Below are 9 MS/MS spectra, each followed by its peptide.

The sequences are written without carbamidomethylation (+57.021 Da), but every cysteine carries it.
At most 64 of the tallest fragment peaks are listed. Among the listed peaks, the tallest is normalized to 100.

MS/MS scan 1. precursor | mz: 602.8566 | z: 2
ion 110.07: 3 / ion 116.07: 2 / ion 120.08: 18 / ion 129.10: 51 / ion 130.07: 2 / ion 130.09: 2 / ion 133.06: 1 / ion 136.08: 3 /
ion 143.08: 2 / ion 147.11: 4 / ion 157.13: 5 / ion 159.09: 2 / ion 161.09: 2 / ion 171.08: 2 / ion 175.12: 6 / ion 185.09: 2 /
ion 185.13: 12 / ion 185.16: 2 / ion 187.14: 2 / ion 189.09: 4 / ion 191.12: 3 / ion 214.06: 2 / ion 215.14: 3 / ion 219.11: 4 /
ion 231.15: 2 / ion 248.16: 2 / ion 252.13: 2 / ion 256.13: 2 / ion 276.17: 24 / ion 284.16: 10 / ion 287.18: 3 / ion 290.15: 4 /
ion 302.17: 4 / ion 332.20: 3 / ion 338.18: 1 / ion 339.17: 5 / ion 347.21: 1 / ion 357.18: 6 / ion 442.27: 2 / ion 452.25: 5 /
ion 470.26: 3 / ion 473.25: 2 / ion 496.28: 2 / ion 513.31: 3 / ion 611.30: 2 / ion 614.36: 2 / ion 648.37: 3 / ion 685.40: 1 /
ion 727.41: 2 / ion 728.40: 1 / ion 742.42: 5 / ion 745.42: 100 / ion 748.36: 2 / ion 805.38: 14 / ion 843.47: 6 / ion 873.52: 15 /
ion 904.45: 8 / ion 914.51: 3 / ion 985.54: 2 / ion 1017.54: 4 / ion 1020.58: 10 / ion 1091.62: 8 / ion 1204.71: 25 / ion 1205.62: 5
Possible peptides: {"IAFKPTSTIAR": "high"}
Modifications: none; Calculated mass: 1203.6976 Da; Matched intensity: 61%; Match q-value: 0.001; Observed mass: 1203.699 Da; Order not shown by the fragments: K4-P5, T6-S7, T8-A10
What each peak is: F immonium (120.08) | a2 (157.13) | internal TS-CO (161.09) | internal TS-H2O (171.08) | y1 (175.12) | b2 (185.13) | internal TI-CO (187.14) | internal TS (189.09) | internal AF-CO (191.12) | internal TI (215.14) | internal AF (219.11) | internal FK (276.17) | internal STI-H2O (284.16) | internal STI (302.17) | b3 (332.20) | internal AFK (347.21) | y6 (648.37) | b7-H2O (727.41) | b7-NH3 (728.40) | b7 (745.42) | y8 (873.52) | y9 (1020.58) | y10 (1091.62) | prec (1204.71)

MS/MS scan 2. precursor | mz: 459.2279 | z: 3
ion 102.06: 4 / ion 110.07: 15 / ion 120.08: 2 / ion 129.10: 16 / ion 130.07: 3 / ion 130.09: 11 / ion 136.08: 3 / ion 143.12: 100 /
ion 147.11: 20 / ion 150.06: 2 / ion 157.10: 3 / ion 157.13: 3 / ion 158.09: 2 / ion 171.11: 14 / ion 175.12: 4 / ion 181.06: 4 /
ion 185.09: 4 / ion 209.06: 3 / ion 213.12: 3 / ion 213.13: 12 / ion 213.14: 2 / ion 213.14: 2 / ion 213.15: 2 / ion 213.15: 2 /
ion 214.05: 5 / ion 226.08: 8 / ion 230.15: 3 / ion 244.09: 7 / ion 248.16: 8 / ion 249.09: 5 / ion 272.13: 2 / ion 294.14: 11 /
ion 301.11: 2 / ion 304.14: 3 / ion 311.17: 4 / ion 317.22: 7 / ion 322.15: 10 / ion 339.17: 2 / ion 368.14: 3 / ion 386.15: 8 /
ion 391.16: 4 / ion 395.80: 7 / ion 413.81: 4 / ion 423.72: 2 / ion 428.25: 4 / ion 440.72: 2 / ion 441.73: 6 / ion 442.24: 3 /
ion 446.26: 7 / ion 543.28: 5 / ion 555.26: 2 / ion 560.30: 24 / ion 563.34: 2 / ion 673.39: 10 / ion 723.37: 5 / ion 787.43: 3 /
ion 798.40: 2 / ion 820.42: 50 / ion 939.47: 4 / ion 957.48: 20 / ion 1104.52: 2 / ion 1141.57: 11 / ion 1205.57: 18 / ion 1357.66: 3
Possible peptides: {"GITM[Oxidation]HPCTTLTK": "high"}
Modifications: oxidation on M4; Calculated mass: 1374.6636 Da; Matched intensity: 60%; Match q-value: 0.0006; Observed mass: 1374.662 Da; Order not shown by the fragments: G1-I2, T8-L10
What each peak is: H immonium (110.07) | y1-H2O (129.10) | y1-NH3 (130.09) | a2 (143.12) | y1 (147.11) | b2 (171.11) | y2-H2O (230.15) | y2 (248.16) | internal TM[Oxidation] (249.09) | internal TM[Oxidation]H-H2O (368.14) | internal TM[Oxidation]H (386.15) | y5 (563.34) | y6 (723.37) | y7 (820.42) | y8-H2O (939.47) | y8 (957.48) | y9 (1104.52) | y10-CH4SO (1141.57) | y10 (1205.57)

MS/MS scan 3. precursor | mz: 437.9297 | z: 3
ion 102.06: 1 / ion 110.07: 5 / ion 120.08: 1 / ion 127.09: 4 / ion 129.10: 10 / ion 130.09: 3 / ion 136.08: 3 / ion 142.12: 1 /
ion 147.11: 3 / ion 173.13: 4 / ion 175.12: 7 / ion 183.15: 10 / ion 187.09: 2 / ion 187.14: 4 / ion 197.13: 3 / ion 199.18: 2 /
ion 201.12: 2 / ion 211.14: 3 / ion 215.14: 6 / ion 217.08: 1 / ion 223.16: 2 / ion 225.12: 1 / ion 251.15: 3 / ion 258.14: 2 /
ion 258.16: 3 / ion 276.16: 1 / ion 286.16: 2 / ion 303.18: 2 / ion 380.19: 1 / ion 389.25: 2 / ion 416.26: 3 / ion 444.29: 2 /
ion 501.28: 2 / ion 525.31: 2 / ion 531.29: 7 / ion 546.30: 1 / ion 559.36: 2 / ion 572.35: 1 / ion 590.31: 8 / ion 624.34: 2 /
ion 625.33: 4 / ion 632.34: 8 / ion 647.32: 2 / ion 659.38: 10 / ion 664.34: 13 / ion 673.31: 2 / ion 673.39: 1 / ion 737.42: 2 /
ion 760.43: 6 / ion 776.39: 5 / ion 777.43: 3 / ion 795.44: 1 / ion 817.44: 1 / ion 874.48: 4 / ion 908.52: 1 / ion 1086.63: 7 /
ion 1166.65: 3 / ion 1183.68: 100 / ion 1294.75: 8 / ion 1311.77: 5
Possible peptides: {"KPLREEGLLTR": "high"}
Modifications: none; Calculated mass: 1310.7670 Da; Matched intensity: 51%; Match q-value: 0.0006; Observed mass: 1310.767 Da; Order not shown by the fragments: L3-R4, G7-L8, L9-T10
What each peak is: E immonium (102.06) | y1 (175.12) | internal PL-CO (183.15) | internal LT-CO (187.14) | internal LT-H2O (197.13) | internal PL (211.14) | internal LT (215.14) | y3 (389.25) | y5 (559.36) | internal PLREE (625.33) | y7 (817.44) | y9 (1086.63) | y10-NH3 (1166.65) | y10 (1183.68) | prec (1311.77)

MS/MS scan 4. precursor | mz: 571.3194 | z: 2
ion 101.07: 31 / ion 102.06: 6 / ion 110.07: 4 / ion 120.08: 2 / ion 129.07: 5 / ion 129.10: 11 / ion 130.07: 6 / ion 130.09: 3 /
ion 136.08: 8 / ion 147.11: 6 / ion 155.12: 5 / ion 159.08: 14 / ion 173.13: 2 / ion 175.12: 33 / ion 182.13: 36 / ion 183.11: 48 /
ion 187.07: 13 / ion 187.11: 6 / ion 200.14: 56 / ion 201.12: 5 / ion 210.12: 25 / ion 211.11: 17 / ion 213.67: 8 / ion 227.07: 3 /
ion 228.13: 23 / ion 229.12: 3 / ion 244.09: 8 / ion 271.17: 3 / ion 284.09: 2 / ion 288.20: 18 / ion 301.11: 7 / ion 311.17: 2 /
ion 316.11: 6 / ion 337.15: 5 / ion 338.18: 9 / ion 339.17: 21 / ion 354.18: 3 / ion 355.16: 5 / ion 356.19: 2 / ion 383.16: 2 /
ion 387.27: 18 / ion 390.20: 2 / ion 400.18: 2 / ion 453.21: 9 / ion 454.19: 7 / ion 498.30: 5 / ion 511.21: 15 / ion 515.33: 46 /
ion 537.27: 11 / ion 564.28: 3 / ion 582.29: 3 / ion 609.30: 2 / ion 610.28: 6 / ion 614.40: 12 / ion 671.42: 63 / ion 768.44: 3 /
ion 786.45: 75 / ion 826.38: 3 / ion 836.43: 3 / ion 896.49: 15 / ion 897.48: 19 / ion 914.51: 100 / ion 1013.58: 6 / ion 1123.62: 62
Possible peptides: {"QVQDGVQVIR": "high"}
Modifications: none; Calculated mass: 1140.6251 Da; Matched intensity: 68%; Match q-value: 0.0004; Observed mass: 1140.624 Da; Order not shown by the fragments: none
What each peak is: a1 (101.07) | y1 (175.12) | a2 (200.14) | b2-H2O (210.12) | b2-NH3 (211.11) | b2 (228.13) | internal QD (244.09) | y2-NH3 (271.17) | y2 (288.20) | internal QDG (301.11) | b3-H2O (338.18) | b3-NH3 (339.17) | b3 (356.19) | y3 (387.27) | internal VQDG (400.18) | b4-H2O (453.21) | b4-NH3 (454.19) | y4-NH3 (498.30) | b5-NH3 (511.21) | y4 (515.33) | b6-H2O (609.30) | b6-NH3 (610.28) | y5 (614.40) | y6 (671.42) | y7-H2O (768.44) | y7 (786.45) | b8-H2O (836.43) | y8-H2O (896.49) | y8-NH3 (897.48) | y8 (914.51) | y9 (1013.58)

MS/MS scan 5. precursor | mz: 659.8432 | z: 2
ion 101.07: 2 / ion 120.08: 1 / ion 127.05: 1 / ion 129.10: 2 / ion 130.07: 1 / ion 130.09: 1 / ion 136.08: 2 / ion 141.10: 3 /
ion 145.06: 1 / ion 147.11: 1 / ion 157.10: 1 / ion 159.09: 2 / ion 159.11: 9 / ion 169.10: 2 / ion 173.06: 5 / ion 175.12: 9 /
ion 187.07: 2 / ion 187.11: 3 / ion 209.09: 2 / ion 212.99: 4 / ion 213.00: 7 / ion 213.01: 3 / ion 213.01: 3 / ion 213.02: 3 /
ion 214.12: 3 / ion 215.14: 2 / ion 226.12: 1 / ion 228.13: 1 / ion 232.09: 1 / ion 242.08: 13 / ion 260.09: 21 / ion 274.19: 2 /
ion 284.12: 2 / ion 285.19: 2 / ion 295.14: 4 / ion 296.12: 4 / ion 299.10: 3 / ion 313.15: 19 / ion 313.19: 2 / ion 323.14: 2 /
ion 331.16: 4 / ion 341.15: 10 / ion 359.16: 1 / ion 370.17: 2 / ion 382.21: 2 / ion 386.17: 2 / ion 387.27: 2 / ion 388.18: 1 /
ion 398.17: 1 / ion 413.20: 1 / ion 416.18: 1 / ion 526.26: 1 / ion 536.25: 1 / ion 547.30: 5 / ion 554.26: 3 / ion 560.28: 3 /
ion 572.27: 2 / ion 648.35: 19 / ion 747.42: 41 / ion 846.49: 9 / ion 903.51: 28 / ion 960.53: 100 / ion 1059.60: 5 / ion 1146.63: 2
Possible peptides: {"GDSVGGVVTCIVR": "high"}
Modifications: only the fixed ones; Calculated mass: 1317.6711 Da; Matched intensity: 77%; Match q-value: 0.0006; Observed mass: 1317.672 Da; Order not shown by the fragments: G1-D2
What each peak is: internal VG-CO (129.10) | a2 (145.06) | internal VG (157.10) | internal SV-CO (159.11) | internal SV-H2O (169.10) | b2 (173.06) | y1 (175.12) | internal SV (187.11) | internal VGG (214.12) | a3 (232.09) | b3-H2O (242.08) | b3 (260.09) | y2 (274.19) | internal VGGV (313.19) | a4 (331.16) | b4-H2O (341.15) | b4 (359.16) | y3 (387.27) | a5 (388.18) | b5-H2O (398.17) | b5 (416.18) | y4 (547.30) | b7-H2O (554.26) | b7 (572.27) | y5 (648.35) | y6 (747.42) | y7 (846.49) | y8 (903.51) | y9 (960.53) | y10 (1059.60) | y11 (1146.63)

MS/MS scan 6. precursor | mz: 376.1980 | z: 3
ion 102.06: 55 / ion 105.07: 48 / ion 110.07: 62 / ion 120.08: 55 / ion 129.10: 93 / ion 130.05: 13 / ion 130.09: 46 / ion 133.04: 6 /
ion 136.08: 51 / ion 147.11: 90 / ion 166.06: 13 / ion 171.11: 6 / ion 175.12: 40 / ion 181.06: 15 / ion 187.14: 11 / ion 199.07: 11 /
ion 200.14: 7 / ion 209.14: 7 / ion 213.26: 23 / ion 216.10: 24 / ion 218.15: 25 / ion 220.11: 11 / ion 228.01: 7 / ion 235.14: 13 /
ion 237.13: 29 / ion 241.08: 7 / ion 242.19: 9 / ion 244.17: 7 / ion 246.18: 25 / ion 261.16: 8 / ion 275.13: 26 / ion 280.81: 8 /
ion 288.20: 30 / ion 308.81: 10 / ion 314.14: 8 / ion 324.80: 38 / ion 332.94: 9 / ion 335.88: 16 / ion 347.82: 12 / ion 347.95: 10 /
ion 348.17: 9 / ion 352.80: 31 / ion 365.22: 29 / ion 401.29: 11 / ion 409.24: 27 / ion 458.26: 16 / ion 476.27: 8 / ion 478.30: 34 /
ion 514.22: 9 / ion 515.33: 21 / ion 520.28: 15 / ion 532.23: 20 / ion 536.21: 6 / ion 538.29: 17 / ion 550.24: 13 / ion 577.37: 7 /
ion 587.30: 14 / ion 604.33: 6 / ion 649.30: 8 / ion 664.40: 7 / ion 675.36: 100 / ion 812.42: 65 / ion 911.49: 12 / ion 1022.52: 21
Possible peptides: {"SQVHCNLIR": "high"}
Modifications: only the fixed ones; Calculated mass: 1125.5713 Da; Matched intensity: 28%; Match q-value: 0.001; Observed mass: 1125.572 Da; Order not shown by the fragments: none
What each peak is: H immonium (110.07) | C(cam) immonium (133.04) | y1 (175.12) | b2-NH3 (199.07) | b2 (216.10) | y2 (288.20) | y3 (401.29) | y4 (515.33) | y8 2+ (520.28) | y5 (675.36) | y6 (812.42) | y7 (911.49) | y8-NH3 (1022.52)

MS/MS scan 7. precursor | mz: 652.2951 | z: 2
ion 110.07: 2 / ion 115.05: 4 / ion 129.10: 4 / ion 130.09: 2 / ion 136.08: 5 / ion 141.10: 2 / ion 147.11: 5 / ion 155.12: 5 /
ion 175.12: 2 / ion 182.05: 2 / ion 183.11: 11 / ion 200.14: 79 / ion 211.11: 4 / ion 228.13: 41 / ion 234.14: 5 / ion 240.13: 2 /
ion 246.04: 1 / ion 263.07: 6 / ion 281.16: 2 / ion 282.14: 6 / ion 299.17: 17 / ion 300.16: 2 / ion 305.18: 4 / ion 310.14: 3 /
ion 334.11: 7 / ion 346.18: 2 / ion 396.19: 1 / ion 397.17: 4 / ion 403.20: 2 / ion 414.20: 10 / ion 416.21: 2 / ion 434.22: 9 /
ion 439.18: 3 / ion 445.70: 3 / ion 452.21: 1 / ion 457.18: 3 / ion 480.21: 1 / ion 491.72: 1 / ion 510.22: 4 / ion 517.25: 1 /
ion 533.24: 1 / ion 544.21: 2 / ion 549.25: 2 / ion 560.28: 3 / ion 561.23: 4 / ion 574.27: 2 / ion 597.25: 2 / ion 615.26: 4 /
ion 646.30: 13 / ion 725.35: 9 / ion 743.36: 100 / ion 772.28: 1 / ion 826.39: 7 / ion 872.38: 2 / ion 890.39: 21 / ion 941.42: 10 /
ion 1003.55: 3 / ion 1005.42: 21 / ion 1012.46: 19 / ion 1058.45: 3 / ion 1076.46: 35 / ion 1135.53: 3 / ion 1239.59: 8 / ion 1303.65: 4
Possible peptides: {"NLADM[Oxidation]PPDEASK": "high"}
Modifications: oxidation on M5; Calculated mass: 1302.5762 Da; Matched intensity: 86%; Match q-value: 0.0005; Observed mass: 1302.576 Da; Order not shown by the fragments: N1-L2
What each peak is: y1-H2O (129.10) | y1-NH3 (130.09) | y1 (147.11) | a2 (200.14) | b2-NH3 (211.11) | b2 (228.13) | y2 (234.14) | internal DM[Oxidation] (263.07) | b3-H2O (281.16) | b3-NH3 (282.14) | b3 (299.17) | internal LAD (300.16) | y3 (305.18) | internal PPD (310.14) | internal ADM[Oxidation] (334.11) | b4-H2O (396.19) | b4-NH3 (397.17) | b4 (414.20) | y4-H2O (416.21) | y4 (434.22) | internal PPDE (439.18) | y8 2+ (445.70) | internal DM[Oxidation]PP (457.18) | internal PPDEA (510.22) | a5 (533.24) | b5-NH3 (544.21) | y5 (549.25) | b5 (561.23) | internal PPDEAS (597.25) | y6 (646.30) | y7-H2O (725.35) | y7 (743.36) | y8-CH4SO (826.39) | y8-H2O (872.38) | y8 (890.39) | y9-CH4SO (941.42) | y9 (1005.42) | y10-CH4SO (1012.46) | y10-H2O (1058.45) | y10 (1076.46)

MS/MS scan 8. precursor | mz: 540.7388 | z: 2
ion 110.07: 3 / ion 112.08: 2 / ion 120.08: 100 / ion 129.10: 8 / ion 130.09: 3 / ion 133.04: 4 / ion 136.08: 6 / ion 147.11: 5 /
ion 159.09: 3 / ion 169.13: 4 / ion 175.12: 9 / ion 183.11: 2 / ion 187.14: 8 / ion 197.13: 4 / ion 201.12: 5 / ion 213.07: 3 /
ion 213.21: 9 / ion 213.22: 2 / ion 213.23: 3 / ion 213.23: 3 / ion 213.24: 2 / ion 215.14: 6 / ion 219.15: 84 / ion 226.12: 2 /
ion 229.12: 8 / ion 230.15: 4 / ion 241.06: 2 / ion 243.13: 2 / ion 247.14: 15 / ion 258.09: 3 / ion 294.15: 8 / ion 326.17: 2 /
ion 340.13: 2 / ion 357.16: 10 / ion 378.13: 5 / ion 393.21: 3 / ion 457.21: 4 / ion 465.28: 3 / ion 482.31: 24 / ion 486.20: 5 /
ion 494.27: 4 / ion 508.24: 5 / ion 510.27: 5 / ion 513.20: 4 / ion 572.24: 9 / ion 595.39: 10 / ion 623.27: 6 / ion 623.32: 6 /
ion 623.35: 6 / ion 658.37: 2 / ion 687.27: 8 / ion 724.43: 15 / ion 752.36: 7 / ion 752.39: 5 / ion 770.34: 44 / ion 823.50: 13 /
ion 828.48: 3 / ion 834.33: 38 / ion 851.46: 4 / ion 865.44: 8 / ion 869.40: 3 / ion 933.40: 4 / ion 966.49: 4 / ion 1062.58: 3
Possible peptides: {"FVFDDYM[Oxidation]K": "high"}
Modifications: oxidation on M7; Calculated mass: 1079.4634 Da; Matched intensity: 61%; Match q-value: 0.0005; Observed mass: 1079.463 Da; Order not shown by the fragments: none
What each peak is: F immonium (120.08) | y1-H2O (129.10) | y1-NH3 (130.09) | Y immonium (136.08) | y1 (147.11) | a2 (219.15) | y2-CH4SO (230.15) | b2 (247.14) | y2 (294.15) | internal FDD (378.13) | y3-CH4SO (393.21) | y3 (457.21) | y4-CH4SO (508.24) | y4 (572.24) | y5-CH4SO (623.27) | y5 (687.27) | y6-CH4SO (770.34) | y6 (834.33) | y7-CH4SO (869.40) | y7 (933.40)

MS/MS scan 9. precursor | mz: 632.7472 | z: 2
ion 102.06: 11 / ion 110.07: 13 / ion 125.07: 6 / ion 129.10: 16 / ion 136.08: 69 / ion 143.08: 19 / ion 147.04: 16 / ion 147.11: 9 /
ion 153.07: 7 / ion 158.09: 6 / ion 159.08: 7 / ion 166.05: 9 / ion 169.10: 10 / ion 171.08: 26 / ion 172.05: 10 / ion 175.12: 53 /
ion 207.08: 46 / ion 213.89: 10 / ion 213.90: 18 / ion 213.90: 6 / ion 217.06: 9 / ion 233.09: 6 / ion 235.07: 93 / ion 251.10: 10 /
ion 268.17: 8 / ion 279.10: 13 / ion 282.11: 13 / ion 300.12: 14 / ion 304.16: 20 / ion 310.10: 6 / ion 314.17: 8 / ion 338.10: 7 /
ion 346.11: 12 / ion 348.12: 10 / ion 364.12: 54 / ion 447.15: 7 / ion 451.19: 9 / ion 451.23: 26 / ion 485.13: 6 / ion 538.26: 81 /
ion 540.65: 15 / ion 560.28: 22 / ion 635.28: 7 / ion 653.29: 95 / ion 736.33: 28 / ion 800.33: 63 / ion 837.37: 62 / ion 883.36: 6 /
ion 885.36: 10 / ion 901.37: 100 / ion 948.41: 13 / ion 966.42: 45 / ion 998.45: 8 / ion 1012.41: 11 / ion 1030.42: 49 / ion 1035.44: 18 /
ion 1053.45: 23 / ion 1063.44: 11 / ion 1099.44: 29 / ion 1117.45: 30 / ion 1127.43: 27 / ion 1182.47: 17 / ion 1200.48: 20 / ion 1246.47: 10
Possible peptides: {"M[Oxidation]SETM[Oxidation]DSFER": "high"}
Modifications: oxidation on M1 and oxidation on M5; Calculated mass: 1263.4748 Da; Matched intensity: 68%; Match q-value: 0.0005; Observed mass: 1263.480 Da; Order not shown by the fragments: none
What each peak is: E immonium (102.06) | y1-NH3 (158.09) | b2-CH4SO (171.08) | y1 (175.12) | a2 (207.08) | b2-H2O (217.06) | b2 (235.07) | b3-CH4SO (300.12) | y2 (304.16) | b3-H2O (346.11) | b3 (364.12) | b4-H2O (447.15) | y7 2+ (451.19) | y3 (451.23) | y4 (538.26) | y5-H2O (635.28) | y5 (653.29) | y6-CH4SO (736.33) | y6 (800.33) | y7-CH4SO (837.37) | y7-H2O (883.36) | y7 (901.37) | y8-CH4SO (966.42) | y8-H2O (1012.41) | y8 (1030.42) | y9-CH4SO (1053.45) | y9-H2O (1099.44) | y9 (1117.45)

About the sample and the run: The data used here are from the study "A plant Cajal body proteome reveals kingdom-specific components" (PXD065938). Biological source: Nicotiana benthamiana. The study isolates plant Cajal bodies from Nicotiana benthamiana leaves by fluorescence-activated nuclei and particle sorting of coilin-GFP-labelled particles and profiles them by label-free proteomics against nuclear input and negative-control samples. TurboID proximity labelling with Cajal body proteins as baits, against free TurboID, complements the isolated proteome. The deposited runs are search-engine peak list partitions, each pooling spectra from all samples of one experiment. The proteins had been digested by trypsin. Processing: isotope clusters collapsed and converted to charge 1; other peaks left as measured.